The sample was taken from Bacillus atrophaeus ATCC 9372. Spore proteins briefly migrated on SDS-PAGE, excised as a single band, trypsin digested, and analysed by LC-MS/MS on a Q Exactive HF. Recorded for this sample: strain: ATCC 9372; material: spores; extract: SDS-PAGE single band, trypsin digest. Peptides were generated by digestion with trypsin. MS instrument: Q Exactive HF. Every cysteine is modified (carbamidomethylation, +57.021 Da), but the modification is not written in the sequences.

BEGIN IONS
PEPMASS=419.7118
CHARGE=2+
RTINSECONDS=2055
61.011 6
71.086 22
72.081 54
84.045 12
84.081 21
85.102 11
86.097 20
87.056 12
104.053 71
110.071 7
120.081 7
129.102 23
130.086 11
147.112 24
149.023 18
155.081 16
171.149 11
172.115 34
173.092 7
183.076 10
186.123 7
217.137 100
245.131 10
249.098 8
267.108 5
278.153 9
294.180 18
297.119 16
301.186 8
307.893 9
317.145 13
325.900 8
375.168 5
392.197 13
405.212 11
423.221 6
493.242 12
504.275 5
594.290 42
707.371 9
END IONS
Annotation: [(147.11, "y(1) +K"), (278.15, "y(2) +M"), (392.20, "y(3) +N"), (493.24, "y(4) +T"), (594.29, "y(5) +T"), (707.37, "y(6) +L"), (245.13, "b(2) +ML"), (129.10, "y(1)-H2O"), (130.09, "y(1)-NH3"), (375.17, "y(3)-NH3"), (217.14, "a(2)"), (317.15, "int. TTN"), (84.08, "immonium K-NH3"), (86.10, "immonium L/I"), (87.06, "immonium N"), (104.05, "immonium M")]
Leading candidate: MLTTNMK 0.99
PTMs: none; Formula: C34H63N9O11S2; Precursor error: +0.2 ppm; Matched intensity: 56%; Bonds covered: 6 of 6; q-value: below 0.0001; Protein match: Malonate-semialdehyde dehydrogenase (iolA, A0ABN3Z6U2); Residues: 1-7; Measured neutral mass: 837.409 Da; Order not fixed by the main ion series: none